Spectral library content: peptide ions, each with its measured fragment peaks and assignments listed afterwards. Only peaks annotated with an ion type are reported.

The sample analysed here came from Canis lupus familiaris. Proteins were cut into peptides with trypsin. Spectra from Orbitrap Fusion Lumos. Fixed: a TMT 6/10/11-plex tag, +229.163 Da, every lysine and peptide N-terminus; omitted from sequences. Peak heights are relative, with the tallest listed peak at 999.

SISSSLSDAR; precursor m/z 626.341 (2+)
158.092 63 y1-NH3
175.119 153 y1
229.130 88 y2-NH3
230.170 219 cleaved tag
246.156 999 y2
289.208 59 a1
317.203 136 b1
344.157 26 y3-NH3
361.183 18 y3
402.292 58 a2
430.287 110 b2
489.324 17 a3
517.320 82 b3
586.340 33 b4-H2O
604.352 65 b4
617.336 72 prec-H2O^2
663.387 34 a5
673.373 77 b5-H2O
691.383 191 b5
735.364 27 y7
776.475 27 a6
786.456 32 b6-H2O
804.468 85 b6
822.397 71 y8
873.493 22 b7-H2O
891.502 65 b7
935.480 52 y9
988.514 48 b8-H2O
1006.526 462 b8
1077.560 25 b9
Match probability: 0.99

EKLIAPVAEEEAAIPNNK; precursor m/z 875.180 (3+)
230.170 602 cleaved tag
376.276 292 y1
471.823 266 b4^2
507.342 420 b5^2
604.362 239 y3
605.404 279 b7^2
640.923 220 b8^2
655.290 149 internal PVAEEE
701.414 999 y4
705.441 275 b9^2
769.963 313 b10^2
834.484 819 b11^2
870.006 175 b12^2
942.641 218 b4
1013.675 270 b5
Match probability: 0.99

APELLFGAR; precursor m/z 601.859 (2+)
120.080 190 imm(F)
158.092 72 y1-NH3
175.118 268 y1
227.103 99 internal PE
230.170 683 cleaved tag
273.212 402 a1
286.151 133 y3-NH3
301.207 387 b1
340.186 138 internal PEL
433.219 115 y4-NH3
450.246 67 y4
499.311 56 a3
527.303 264 b3
592.853 116 prec-H2O^2
612.389 87 a4
640.386 354 b4
676.414 136 y6
753.471 410 b5
805.462 74 y7
900.546 60 b6
902.510 999 y8
957.558 128 b7
1028.591 61 b8
Match probability: 0.99

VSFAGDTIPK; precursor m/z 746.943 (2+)
230.170 636 cleaved tag
301.244 193 a1
329.239 207 b1
376.277 111 y1
416.271 167 b2
473.330 999 y2
535.345 97 a3
545.329 35 b3-H2O
563.341 150 b3
586.413 65 y3
606.382 26 a4
634.378 137 b4
687.462 108 y4
691.401 50 b5
737.933 55 prec-H2O^2
806.428 387 b6
859.512 80 y6
879.476 48 a7
889.465 68 b7-H2O
907.474 273 b7
930.544 44 y7
992.563 87 a8
1002.543 62 b8-H2O
1020.558 220 b8
1077.622 33 y8
1164.646 109 y9
Match probability: 0.99